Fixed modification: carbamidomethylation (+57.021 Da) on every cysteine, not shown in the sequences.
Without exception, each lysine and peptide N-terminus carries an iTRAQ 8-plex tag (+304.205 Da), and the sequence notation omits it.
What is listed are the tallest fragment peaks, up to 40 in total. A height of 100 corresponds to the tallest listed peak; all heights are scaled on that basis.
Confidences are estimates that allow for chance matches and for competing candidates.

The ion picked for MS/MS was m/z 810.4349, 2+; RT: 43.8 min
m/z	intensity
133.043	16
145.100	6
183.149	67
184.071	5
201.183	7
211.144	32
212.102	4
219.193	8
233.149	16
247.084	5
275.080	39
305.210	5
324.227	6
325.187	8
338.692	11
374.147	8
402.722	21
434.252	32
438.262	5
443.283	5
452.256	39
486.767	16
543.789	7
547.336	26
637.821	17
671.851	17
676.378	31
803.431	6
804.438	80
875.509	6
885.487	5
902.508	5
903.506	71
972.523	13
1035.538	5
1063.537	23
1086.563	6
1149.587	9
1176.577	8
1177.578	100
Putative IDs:
#1 EIEQVCNPIIT, confident, 99%
Theoretical neutral mass: 1618.8543 Da | Precursor mass error: +0.6 ppm | Bonds covered: 8 of 10 | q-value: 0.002 | Precursor neutral mass: 1618.855 Da
Peaks accounted for: 133.043 imm C(cam), 183.149 int(PI-CO), 211.144 int(PI), 212.102 int(NP), 233.149 y2, 247.084 int(CN-CO), 275.080 int(CN), 305.210 cleaved tag, 324.227 int(PII), 325.187 int(NPI), 374.147 int(VCN), 434.252 b1, 443.283 y4, 547.336 b2, 676.378 b3, 804.438 b4, 875.509 a5, 885.487 b5-H2O, 903.506 b5, 1035.538 a6, 1063.537 b6, 1149.587 a7, 1177.578 b7

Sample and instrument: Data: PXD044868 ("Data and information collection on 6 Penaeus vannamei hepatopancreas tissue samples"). Sample from Penaeus vannamei. Recorded for this sample: material: hepatopancreas; treatment: white spot syndrome virus infection; time: 12 h post infection. Digest: trypsin. These spectra were measured on Q Exactive HF.